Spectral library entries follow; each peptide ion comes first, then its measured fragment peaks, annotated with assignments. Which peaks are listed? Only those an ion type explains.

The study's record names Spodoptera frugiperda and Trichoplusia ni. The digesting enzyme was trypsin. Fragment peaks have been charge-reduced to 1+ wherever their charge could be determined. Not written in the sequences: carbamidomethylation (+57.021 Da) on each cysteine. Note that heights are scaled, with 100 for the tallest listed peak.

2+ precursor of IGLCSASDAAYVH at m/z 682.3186
133.04|32 "imm. C(cam)", 136.08|11 "imm. Y", 143.12|14 "a2", 156.08|88 "y1", 171.11|27 "b2",
248.07|4 "int(CS)", 255.15|36 "y2", 274.12|12 "int(LC)", 284.20|20 "b3", 301.10|10 "int(CSA-H2O)",
306.14|5 "int(AAY)", 319.11|11 "int(CSA)", 331.14|17 "int(GLC)", 345.14|4 "int(ASDA)", 416.23|5 "a4",
418.21|20 "y3", 444.23|5 "b4", 489.25|15 "y4", 540.73|6 "y10++", 560.28|17 "y5",
675.31|14 "y6", 762.34|52 "y7", 833.38|49 "y8", 902.40|6 "y9-H2O", 920.41|100 "y9",
1080.45|43 "y10", 1193.52|4 "y11", 1250.54|33 "y12"
Probability: 99%

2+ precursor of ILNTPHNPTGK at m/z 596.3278
129.10|5 "y1-H2O", 147.11|7 "y1", 187.11|4 "y2-NH3", 199.18|58 "a2", 204.13|16 "y2",
216.10|6 "int(NT)", 227.18|27 "b2", 228.13|5 "int(LN)", 235.12|8 "int(PH)", 341.22|18 "b3",
349.16|9 "int(PHN)", 402.24|22 "y4", 442.26|5 "b4", 474.24|7 "y9-H2O++", 653.34|7 "y6",
750.39|100 "y7", 851.44|17 "y8", 965.48|75 "y9", 1078.57|20 "y10"
Probability: 99%

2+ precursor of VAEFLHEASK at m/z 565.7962
129.10|10 "y1-H2O", 130.09|8 "y1-NH3", 143.12|32 "a2", 147.11|14 "y1", 171.11|42 "b2",
173.09|4 "int(AE-CO)", 201.09|7 "int(AE)", 234.15|12 "y2", 267.11|4 "int(HE)", 300.15|19 "b3",
305.18|7 "y3", 348.16|4 "int(AEF)", 416.22|11 "y7++", 434.23|13 "y4", 447.22|4 "b4",
553.27|3 "y5-H2O", 571.28|49 "y5", 684.37|34 "y6", 697.37|3 "b6", 826.41|3 "b7",
831.44|52 "y7", 897.45|2 "b8", 942.47|30 "y8-H2O", 960.48|59 "y8", 1031.52|100 "y9"
Probability: 99%

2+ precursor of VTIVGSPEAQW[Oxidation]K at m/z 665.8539
147.11|3 "y1", 173.13|15 "a2", 183.11|16 "b2-H2O", 185.17|16 "int(IV-CO)", 187.14|9 "int(TI-CO)",
201.12|23 "b2", 213.16|6 "int(IV)", 215.14|8 "int(TI)", 227.10|5 "int(PE)", 244.13|2 "int(VGS)",
270.18|3 "int(IVG)", 296.20|59 "b3-H2O", 298.14|6 "int(PEA)", 314.21|10 "b3", 331.18|39 "y2-H2O",
349.19|8 "y2", 385.28|2 "a4", 387.69|1 "y6++", 413.27|2 "b4", 459.24|6 "y3-H2O",
460.22|8 "y3-NH3", 477.24|6 "y3", 548.28|14 "y4", 628.27|7 "int(PEAQW[Oxidation])", 756.37|3 "y6-H2O",
757.36|3 "y6-NH3", 774.38|56 "y6", 843.41|4 "y7-H2O", 861.41|19 "y7", 900.42|17 "y8-H2O",
918.43|100 "y8", 999.49|8 "y9-H2O", 1017.50|61 "y9", 1130.59|18 "y10"
Probability: 90%

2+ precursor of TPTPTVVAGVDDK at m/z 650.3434
129.10|3 "y1-H2O", 147.11|3 "y1", 171.11|20 "a2", 181.10|3 "b2-H2O", 199.11|33 "b2",
262.14|15 "y2", 282.15|3 "b3-H2O", 298.18|5 "int(PTV)", 300.16|11 "b3", 377.17|8 "y3",
397.24|3 "int(PTVV)", 533.26|16 "y5", 542.29|9 "y11-H2O++", 604.29|19 "y6", 703.36|24 "y7",
802.43|10 "y8", 903.48|9 "y9", 1000.53|100 "y10", 1101.58|23 "y11"
Probability: 99%